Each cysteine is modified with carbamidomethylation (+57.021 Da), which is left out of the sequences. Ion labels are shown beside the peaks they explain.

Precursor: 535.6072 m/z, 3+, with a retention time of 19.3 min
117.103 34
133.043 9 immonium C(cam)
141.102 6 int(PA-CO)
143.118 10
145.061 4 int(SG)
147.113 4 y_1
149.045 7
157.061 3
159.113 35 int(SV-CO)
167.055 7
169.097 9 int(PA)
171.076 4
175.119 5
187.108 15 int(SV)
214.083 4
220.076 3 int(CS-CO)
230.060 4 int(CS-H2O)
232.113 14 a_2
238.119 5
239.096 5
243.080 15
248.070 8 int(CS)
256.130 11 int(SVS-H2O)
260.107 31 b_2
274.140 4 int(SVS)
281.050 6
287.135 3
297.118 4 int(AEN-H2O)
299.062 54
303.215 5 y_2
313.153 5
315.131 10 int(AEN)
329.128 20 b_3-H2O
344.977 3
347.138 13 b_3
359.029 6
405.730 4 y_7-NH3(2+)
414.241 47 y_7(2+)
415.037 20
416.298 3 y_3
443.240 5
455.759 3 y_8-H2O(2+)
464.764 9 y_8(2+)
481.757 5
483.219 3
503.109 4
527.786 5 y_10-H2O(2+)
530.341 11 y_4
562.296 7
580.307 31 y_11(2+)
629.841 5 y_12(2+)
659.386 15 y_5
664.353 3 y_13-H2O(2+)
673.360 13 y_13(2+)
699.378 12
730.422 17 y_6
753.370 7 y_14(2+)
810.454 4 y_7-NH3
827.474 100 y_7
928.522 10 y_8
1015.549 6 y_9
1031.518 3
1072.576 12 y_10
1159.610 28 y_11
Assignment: VCSVSGSTPAENIRK
Assignment confidence: almost certain, 99%
Chemical formula: C65H113N21O24S
Error: +0.6 ppm
Bond coverage: 14 of 14
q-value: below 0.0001
Protein's organism: Frankia alni
Precursor neutral mass: 1603.800 Da
Order not shown by the fragments: none

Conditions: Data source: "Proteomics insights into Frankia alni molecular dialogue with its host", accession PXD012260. In terms of species, the sample is from Frankia alni ACN14a. Proteomic profiling of the nitrogen-fixing actinobacterium Frankia alni ACN14a to define proteins involved in its molecular dialogue with its actinorhizal plant host. Conditions of this sample: strain: ACN14a. The protease used was trypsin. The instrument in this experiment was Q Exactive.